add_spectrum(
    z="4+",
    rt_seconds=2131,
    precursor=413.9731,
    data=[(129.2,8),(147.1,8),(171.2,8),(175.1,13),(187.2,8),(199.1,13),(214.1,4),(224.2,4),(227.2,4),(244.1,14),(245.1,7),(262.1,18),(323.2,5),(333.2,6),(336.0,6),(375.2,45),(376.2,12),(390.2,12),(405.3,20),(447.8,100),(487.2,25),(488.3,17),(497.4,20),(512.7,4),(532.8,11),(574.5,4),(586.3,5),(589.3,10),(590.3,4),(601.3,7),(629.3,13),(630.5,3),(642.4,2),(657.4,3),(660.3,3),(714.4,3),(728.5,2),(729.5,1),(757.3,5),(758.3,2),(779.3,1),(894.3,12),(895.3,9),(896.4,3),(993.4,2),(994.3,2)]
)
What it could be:
* HERIENDVATILSR	0.99
Mods: none | Matched intensity: 61% | Bonds covered: 8 of 13 | Organism: Mus musculus | Order not fixed by the main ion series: H1-E5, T10-I11
Annotation: y1 (175.1); y2 (262.1); y3 (375.2); y5 (589.3); y6 (660.3); b5^2+ (333.2); b6 (779.3); b6^2+ (390.2); b7 (894.3); b7^2+ (447.8); b8 (993.4); b8^2+ (497.4); b9^2+ (532.8); y2-H2O (244.1); y6-H2O (642.4); y3 isotope (376.2); y5 isotope (590.3); b7 isotope (895.3); b8 isotope (994.3)

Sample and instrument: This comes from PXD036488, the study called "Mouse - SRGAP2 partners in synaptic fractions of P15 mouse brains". Organism of origin: Mus musculus. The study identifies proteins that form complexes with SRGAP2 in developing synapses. The sample: strain: Swiss; material: brain synaptic membrane fraction; time: postnatal day 15; extract: co-immunoprecipitation, on-bead tryptic digest. Proteolysis: trypsin. Precursors were fragmented using HCD; instrument: Orbitrap Fusion. Expect fragment mass errors of up to 0.5 m/z.